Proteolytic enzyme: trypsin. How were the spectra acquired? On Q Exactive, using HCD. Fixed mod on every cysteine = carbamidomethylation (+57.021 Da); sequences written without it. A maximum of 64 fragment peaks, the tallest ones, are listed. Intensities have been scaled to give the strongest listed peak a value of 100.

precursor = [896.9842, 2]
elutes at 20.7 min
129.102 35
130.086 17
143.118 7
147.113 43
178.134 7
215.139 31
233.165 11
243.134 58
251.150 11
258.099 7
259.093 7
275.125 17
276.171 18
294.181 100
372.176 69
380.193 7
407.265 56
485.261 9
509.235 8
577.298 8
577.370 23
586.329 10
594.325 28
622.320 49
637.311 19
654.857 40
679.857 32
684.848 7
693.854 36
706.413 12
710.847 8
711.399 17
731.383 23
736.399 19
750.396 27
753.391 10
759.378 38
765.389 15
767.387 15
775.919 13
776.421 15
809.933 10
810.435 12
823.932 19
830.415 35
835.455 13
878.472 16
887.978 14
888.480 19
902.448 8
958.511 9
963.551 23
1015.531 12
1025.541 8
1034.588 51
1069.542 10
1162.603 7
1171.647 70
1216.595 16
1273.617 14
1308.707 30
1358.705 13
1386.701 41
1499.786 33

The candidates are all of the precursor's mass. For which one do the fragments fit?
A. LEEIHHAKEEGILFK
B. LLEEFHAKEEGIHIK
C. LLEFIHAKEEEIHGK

Answer: A

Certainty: 0.99
Fragment ions: [(294.181, "y2"), (1171.647, "y10"), (372.176, "b3"), (243.134, "b2"), (407.265, "y3"), (1034.588, "y9"), (622.320, "b5"), (147.113, "y1"), (1386.701, "b12"), (654.857, "y11(2+)"), (759.378, "b6"), (693.854, "b12(2+)"), (830.415, "b7"), (129.102, "y1-H2O"), (1499.786, "b13"), (215.139, "a2"), (1308.707, "y11"), (594.325, "a5"), (750.396, "b13(2+)"), (731.383, "a6"), (963.551, "y8"), (577.370, "y5"), (823.932, "b14(2+)"), (888.480, "precursor-H2O(2+) 13C"), (637.311, "b11(2+)"), (276.171, "y2-H2O"), (711.399, "y12(2+)"), (130.086, "y1-NH3"), (275.125, "int HH"), (1216.595, "b10"), (776.421, "y13(2+) 13C"), (887.978, "precursor-H2O(2+)"), (1273.617, "b11"), (1358.705, "a12"), (835.455, "y7"), (775.919, "y13(2+)"), (706.413, "y6"), (251.150, "int IH"), (586.329, "y10(2+)"), (1069.542, "b9-H2O"), (485.261, "b4"), (958.511, "b8"), (509.235, "int EEIH"), (259.093, "int EE"), (684.848, "b12-H2O(2+)"), (380.193, "int EIH")]